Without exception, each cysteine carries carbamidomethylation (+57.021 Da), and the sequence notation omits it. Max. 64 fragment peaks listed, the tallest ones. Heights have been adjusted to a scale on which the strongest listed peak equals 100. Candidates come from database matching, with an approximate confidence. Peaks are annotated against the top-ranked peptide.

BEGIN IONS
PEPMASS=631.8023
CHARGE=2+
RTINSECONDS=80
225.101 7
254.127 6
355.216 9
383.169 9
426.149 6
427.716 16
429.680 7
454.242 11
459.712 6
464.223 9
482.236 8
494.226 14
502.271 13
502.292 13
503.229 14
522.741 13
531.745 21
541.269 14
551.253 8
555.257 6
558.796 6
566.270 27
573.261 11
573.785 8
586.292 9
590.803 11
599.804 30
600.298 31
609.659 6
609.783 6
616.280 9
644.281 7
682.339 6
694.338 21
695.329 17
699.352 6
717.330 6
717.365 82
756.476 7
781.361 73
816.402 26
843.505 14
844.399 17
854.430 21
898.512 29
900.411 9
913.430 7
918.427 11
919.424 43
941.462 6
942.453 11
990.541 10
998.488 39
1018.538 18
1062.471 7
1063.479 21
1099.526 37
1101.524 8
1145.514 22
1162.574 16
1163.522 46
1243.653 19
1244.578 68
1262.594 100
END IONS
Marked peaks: 1262.594 [precursor] | 717.365 [y6-CH4SO] | 781.361 [y6] | 1163.522 [y10] | 1099.526 [y10-CH4SO] | 599.804 [precursor-CH4SO 2+] | 566.270 [y4] | 816.402 [a8] | 1145.514 [y10-H2O] | 694.338 [y5] | 531.745 [y9 2+] | 854.430 [y7-CH4SO] | 844.399 [b8] | 427.716 [y7-CH4SO 2+] | 503.229 [y8 2+] | 494.226 [y8-H2O 2+] | 522.741 [y9-H2O 2+] | 918.427 [y7] | 454.242 [a5] | 573.261 [y10-H2O 2+] | 464.223 [b5-H2O] | 900.411 [y7-H2O] | 383.169 [int. TGSH] | 551.253 [b6-H2O] | 482.236 [b5] | 1062.471 [y9] | 941.462 [y8-CH4SO] | 459.712 [y7 2+]
Candidate peptides:
1. VTGSHSQFM[Oxidation]PR, probability 0.99
Modified residues: oxidation on M9; Share of listed intensity explained: 57%; Bond coverage: 8 of 10; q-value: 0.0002; Stretches of unproven order: M9-R11

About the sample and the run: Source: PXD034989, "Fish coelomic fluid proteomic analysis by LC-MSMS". Whole fluids stacked on NuPAGE gel and in-gel trypsin digested; HPLC fractions digested in solution. nanoLC on Aurora C18 column with 120 min (fluids) or 40 min (fractions) gradient, timsTOF Pro PASEF DDA. The peptides result from digestion with trypsin. Acquisition instrument: timsTOF Pro.